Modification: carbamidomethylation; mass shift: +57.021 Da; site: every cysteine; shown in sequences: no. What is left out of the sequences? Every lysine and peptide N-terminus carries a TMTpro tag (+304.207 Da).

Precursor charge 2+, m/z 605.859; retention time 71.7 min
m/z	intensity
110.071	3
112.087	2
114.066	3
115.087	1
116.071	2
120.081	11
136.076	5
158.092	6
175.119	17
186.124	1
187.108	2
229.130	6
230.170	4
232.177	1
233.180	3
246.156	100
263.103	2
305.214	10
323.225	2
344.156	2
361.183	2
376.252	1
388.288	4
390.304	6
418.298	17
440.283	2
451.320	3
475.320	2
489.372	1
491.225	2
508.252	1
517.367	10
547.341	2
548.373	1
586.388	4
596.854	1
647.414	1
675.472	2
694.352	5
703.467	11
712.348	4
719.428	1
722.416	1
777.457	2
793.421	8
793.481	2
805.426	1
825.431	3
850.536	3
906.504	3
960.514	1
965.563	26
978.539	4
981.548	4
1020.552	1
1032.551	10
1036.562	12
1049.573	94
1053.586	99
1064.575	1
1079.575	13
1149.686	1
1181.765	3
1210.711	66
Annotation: 246.156 -> y2, 1210.711 -> precursor, 965.563 -> b6, 418.298 -> b1, 175.119 -> y1, 120.081 -> immonium F, 703.467 -> b4, 305.214 -> cleaved tag, 517.367 -> b2, 793.421 -> y7, 229.130 -> y2-NH3, 158.092 -> y1-NH3, 390.304 -> a1, 694.352 -> y6, 586.388 -> b3-H2O, 850.536 -> b5, 344.156 -> y3-NH3, 675.472 -> a4, 491.225 -> y4-NH3, 361.183 -> y3, 112.087 -> immonium R-NH3, 489.372 -> a2, 508.252 -> y4, 596.854 -> precursor-H2O²⁺
Likeliest peptide: LVSVFDAR (prob. 99%)
Mods: only the fixed ones; Elemental formula: C49[13C]7H92N12[15N]2O15; Cleavages seen: 6 of 7

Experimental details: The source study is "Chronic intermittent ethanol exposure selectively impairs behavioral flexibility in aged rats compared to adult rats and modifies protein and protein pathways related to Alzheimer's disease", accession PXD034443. Source organism: Rattus norvegicus. Conditions of this sample: material: hippocampus; time: aged (70 weeks old at start); tmt mix: ethanol gavage and water gavage rats; fraction: 13. Digestion protease: trypsin. The spectra were recorded on Q Exactive HF.